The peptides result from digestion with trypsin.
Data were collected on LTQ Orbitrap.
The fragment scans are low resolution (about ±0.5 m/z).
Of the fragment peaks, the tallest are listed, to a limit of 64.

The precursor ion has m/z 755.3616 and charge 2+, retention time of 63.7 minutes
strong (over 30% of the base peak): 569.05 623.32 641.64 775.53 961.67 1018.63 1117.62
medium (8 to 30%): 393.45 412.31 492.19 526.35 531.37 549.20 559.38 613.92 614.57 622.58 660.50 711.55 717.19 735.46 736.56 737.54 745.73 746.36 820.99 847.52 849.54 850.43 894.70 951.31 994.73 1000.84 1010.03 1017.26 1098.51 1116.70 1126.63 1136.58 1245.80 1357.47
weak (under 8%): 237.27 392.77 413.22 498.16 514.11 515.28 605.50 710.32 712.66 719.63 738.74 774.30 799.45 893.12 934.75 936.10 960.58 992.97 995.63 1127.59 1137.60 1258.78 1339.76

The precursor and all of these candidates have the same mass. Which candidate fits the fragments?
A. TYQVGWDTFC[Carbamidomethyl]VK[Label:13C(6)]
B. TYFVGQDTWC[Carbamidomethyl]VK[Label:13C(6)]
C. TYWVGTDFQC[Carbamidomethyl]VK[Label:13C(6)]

Candidate A. The b and y ions that match come to 18 for A, 6 for B and 7 for C.

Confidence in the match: secure, 99%
Fragment matches: 237.27 = a2, 412.31 = y3, 531.37 = b5-H2O, 559.38 = y4, 614.57 = y10-H2O++, 623.32 = y10++, 660.50 = y5, 735.46 = b6, 736.56 = b6 isotope, 746.36 = prec-H2O++, 775.53 = y6, 850.43 = b7, 961.67 = y7, 1018.63 = y8, 1098.51 = b9, 1117.62 = y9, 1245.80 = y10, 1258.78 = b10, 1339.76 = b11-H2O